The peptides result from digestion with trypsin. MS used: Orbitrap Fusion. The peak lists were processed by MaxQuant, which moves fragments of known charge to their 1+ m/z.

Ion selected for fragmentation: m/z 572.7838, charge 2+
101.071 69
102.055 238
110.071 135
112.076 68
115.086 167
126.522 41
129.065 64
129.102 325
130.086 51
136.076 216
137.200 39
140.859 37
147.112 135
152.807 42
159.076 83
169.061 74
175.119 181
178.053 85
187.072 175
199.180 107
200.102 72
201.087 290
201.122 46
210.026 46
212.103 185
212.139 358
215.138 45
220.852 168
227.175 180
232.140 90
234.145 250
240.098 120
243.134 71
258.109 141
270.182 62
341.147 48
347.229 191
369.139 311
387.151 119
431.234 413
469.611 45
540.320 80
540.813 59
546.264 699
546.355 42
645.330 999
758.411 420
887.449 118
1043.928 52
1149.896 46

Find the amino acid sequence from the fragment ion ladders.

For precursor m/z 572.7838 and charge 2+: neutral mass 1143.553 Da.

y series, read from the C-terminus, starting from water plus a proton (19.018):
y1 175.119: +156.101 = R
y2 232.140: +57.021 = G
y4 431.234: +199.094 = perhaps A + Q (order unknown)
y5 546.264: +115.030 = D
y6 645.330: +99.066 = V
y7 758.411: +113.081 = L/I
y8 887.449: +129.038 = E
What is left from the last y ion to MH+: 257.11 = perhaps A + W, or E + Q (order unknown)

Stepping through the b ions from the N-terminus, beginning from a proton (1.007):
b(n) 187.072: +186.065 = perhaps W, or A + D, or E + G (order unknown)
b(n) 258.109: +71.037 = A
b(n) 387.151: +129.042 = E

What the steps support is {186.065}AELVD{199.094}GR; they leave the rest open. Each L may be isoleucine.

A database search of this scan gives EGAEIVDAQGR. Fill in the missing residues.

Gap 186.065 -> EG (186.064)
Gap 199.094 -> AQ (199.096)
Peptide mass: 1143.552 Da (calculated).

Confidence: 99%
Interpreted peaks: {"101.071": "Q immonium", "102.055": "a_1", "129.065": "int GA", "159.076": "a_2", "169.061": "b_2-18", "175.119": "y_1", "187.072": "b_2", "200.102": "int AQ", "201.087": "int AE", "215.138": "int EI-28", "232.140": "y_2", "240.098": "b_3-18", "243.134": "int EI", "258.109": "b_3", "369.139": "b_4-18", "387.151": "b_4", "431.234": "y_4", "546.264": "y_5", "645.330": "y_6", "758.411": "y_7", "887.449": "y_8"}